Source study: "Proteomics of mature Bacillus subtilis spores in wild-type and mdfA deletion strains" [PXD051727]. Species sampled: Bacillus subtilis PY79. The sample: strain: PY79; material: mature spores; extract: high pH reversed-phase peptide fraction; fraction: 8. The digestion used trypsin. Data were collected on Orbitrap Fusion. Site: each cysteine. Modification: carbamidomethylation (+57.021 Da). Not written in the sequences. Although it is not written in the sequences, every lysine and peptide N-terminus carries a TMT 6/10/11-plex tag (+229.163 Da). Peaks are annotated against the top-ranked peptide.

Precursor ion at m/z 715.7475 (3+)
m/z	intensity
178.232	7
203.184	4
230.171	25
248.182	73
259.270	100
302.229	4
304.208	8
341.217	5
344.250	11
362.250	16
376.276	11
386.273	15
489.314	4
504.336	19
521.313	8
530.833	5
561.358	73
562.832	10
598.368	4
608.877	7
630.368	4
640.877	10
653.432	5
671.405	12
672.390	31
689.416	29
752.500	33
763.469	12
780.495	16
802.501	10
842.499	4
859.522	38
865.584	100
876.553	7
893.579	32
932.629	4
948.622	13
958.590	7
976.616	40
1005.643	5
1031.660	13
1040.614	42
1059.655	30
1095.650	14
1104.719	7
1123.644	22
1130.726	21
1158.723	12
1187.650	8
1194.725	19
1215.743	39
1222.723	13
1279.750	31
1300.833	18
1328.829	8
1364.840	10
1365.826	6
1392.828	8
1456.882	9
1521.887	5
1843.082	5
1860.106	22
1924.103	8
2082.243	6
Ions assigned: 376.276 [y1], 504.336 [y3], 561.358 [y4], 689.416 [y5], 802.501 [y6], 859.522 [y7], 958.590 [y8], 386.273 [b1], 341.217 [b4++], 780.495 [b5], 893.579 [b6], 1040.614 [b7], 1187.650 [b8], 672.390 [y5-NH3], 842.499 [y7-NH3], 763.469 [b5-NH3], 876.553 [b6-NH3], 976.616 [b7-CH4SO], 1222.723 [b9-CH4SO], 1279.750 [b10-CH4SO], 1392.828 [b11-CH4SO], 752.500 [a5], 865.584 [a6], 230.171 [cleaved tag]
Best hit: RPPTVIM(ox)M(ox)VGLQGAGK (prob. 99%)
Modified residues: oxidation on M7 and oxidation on M8
Precursor error: -0.4 ppm
Share of listed intensity explained: 51%
Bonds covered: 12 of 15
Protein: Signal recognition particle protein (ffh, P37105)
Location: 99-114
Neutral mass: 2144.221 Da
Stretches of unproven order: P2-T4, A14-G15